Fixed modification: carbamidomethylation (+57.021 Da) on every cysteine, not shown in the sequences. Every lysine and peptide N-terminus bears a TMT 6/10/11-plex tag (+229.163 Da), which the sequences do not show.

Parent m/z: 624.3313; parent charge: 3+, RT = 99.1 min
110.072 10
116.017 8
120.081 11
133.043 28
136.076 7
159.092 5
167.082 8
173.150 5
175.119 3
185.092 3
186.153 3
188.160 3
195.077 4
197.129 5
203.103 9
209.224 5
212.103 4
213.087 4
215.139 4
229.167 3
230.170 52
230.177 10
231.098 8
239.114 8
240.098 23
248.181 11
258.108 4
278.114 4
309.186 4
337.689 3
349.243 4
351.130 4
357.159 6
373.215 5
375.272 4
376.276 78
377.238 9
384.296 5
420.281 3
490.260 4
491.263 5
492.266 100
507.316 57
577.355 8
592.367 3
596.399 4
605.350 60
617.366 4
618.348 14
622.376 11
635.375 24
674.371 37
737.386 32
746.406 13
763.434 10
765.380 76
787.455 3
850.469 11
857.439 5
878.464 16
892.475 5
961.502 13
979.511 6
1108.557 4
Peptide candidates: {"FDLCLTEQQMK": "almost certain, 99%"}
Chemical formula: C76[13C]8H137N17[15N]2O24S2 | Explained intensity: 77% | Cleavages seen: 10 of 10 | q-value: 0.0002 | Protein match: Large ribosomal subunit protein bL19m (MRPL19, P49406) | Position in protein: 245-255 | Precursor neutral mass: 1869.972 Da | Order not shown by the fragments: none
Peaks accounted for: y1 376.28, y2 507.32, y3 635.38, y4 763.43, y5 892.48, b1 377.24, b2 492.27, b3 605.35, b4 765.38, b5 878.46, b6 979.51, b7 1108.56, y3-18 617.37, y3-17 618.35, y4-17 746.41, b6-18 961.50, a1 349.24, a3 577.36, a4 737.39, a5 850.47, internal LT-18 197.13, internal TE-28 203.10, internal TE-18 213.09, internal LT 215.14, internal TE 231.10, internal EQ-18 240.10, internal EQ 258.11, immonium F 120.08, immonium C(cam) 133.04, cleaved tag 230.17

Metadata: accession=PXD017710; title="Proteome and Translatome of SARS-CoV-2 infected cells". The sample was sourced from Homo sapiens. The enzyme used for digestion was trypsin. Peptides were fragmented with HCD and the spectra were recorded on Q Exactive HF.